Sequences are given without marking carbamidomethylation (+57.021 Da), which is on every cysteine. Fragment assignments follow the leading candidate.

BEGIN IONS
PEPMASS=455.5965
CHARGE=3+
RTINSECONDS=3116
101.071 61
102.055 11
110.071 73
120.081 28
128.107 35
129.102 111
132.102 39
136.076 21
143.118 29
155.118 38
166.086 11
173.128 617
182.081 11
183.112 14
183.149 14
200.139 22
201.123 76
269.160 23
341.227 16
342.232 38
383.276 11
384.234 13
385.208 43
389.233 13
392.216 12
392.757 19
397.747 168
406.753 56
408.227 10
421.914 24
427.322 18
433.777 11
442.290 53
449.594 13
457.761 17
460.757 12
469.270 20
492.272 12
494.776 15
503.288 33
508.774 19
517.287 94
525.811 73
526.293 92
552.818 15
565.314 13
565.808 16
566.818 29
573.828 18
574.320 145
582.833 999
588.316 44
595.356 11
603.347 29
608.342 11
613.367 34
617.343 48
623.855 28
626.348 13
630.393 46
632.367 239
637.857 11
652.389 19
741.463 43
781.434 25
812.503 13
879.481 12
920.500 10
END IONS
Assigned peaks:
582.833: y10++
173.128: a2
632.367: y11++
574.320: y10-NH3++
201.123: b2
525.811: y9++
110.071: imm(H)
617.343: b11++
132.102: y1
623.855: y11-NH3++
781.434: y7
421.914: y11+++
269.160: y2
469.270: y8++
652.389: y6
573.828: y10-H2O++
183.112: b2-H2O
449.594: p-H2O+++
384.234: internal NLR
460.757: y8-NH3++
492.272: b9++
102.055: imm(E)
608.342: b11-H2O++
920.500: y8-NH3
Possible identities:
#1 TVNLREGGRLHL, 99%
Mods: none; Backbone bonds with an ion: 9 of 11; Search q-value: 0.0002; Taxon: Homo sapiens; Neutral mass: 1363.768 Da

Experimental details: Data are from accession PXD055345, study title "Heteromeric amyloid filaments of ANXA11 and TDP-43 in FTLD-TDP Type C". Derived from Homo sapiens. Sample details: material: prefrontal cortex, sarkosyl-insoluble filament extract; clinical group: FTLD-TDP type C; extract: sarkosyl-insoluble, chymotrypsin digest; fraction: 4. The sample was digested using chymotrypsin. For these measurements the instrument was Q Exactive Plus and fragmentation was done by HCD.